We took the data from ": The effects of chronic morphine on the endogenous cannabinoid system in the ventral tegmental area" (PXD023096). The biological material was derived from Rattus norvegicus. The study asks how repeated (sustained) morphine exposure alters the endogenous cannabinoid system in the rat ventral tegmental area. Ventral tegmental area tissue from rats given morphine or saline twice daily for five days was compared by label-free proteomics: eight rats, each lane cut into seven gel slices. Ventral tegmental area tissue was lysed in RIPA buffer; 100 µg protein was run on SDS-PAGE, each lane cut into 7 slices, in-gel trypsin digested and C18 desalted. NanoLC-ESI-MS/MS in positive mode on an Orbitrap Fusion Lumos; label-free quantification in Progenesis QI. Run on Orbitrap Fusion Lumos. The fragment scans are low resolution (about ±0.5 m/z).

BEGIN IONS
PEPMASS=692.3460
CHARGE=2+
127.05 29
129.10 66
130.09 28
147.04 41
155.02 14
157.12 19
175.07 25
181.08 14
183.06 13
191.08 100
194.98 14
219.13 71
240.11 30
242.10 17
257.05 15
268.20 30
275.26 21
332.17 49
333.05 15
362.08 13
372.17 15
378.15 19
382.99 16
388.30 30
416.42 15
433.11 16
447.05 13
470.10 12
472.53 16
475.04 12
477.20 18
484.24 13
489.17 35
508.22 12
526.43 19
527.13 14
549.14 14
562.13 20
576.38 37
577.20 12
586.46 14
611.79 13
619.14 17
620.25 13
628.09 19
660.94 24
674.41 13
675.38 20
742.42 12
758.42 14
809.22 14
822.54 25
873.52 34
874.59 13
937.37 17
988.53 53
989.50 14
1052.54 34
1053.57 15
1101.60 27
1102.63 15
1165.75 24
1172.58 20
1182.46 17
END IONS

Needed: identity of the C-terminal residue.
Lysine, written K.

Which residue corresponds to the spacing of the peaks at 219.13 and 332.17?
The gap amounts to 113.04; the matching residue is leucine or isoleucine (L/I) at residue mass 113.08.

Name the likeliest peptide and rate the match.
M[+15.9949]ALDDM[+15.9949]VSTLKK (prob. 0.99)

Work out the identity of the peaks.
129.10 [y1-H2O] | 147.04 [y1] | 191.08 [a2] | 219.13 [b2] | 275.26 [y2] | 332.17 [b3] | 388.30 [y3] | 447.05 [b4] | 489.17 [y4] | 562.13 [b5] | 576.38 [y5] | 577.20 [y5 iso1] | 675.38 [y6] | 822.54 [y7] | 937.37 [y8] | 1052.54 [y9] | 1053.57 [y9 iso1] | 1165.75 [y10]

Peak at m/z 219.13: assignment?
You are looking at b2 at m/z 219.13, which corresponds to the first 2 residues (MA), charge 1+.

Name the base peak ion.
It is a2 at m/z 191.08: the first 2 residues (MA), charge 1+, minus CO.